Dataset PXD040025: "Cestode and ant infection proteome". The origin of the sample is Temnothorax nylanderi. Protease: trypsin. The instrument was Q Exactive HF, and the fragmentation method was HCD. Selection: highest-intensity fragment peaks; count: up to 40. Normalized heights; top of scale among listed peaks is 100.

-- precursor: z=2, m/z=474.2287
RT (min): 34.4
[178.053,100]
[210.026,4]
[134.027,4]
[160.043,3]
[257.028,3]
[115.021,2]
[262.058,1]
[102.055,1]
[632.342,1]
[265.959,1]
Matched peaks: 632.342 y5 | 102.055 a1
Shortlist:
  EGEPTWTK [low, 60%]